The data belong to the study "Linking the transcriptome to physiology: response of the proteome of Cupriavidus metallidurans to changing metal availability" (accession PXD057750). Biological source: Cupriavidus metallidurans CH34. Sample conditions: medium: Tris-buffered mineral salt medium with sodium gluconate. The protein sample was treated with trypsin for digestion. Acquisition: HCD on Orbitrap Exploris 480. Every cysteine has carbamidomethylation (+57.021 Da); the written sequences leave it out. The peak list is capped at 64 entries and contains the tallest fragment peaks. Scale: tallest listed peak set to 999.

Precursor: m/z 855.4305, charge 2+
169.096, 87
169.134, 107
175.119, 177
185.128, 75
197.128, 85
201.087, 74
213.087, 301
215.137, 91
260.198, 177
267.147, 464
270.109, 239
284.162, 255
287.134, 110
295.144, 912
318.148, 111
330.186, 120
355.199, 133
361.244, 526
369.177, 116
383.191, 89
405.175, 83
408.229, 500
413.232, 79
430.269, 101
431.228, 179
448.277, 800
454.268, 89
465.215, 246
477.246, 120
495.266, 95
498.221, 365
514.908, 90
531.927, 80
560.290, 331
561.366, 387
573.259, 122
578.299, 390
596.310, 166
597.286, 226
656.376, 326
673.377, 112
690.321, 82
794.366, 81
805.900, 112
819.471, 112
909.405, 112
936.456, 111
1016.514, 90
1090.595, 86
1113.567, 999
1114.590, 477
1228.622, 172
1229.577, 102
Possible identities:
#1 VPDGLDPCTVPAAELR (0.99)
Theoretical neutral mass: 1708.8454 Da
Error: +0.6 ppm
Protein match: Penicillin amidase (Peptidase S45) (Rmet_5635, Q1LBI2)
Protein positions: 216-231
Taxon: Cupriavidus metallidurans
Precursor neutral mass: 1708.846 Da
Order taken from the database: D3-G4, C8-V10, P11-L15
Assigned peaks:
175.12 → y1
656.38 → y6
1016.51 → y9
1113.57 → y10
1228.62 → y11
805.90 → y15²⁺
197.13 → b2
369.18 → b4
597.29 → b6
169.13 → a2
284.16 → a3
270.11 → int. PDG
383.19 → int. PDGL
498.22 → int. PDGLD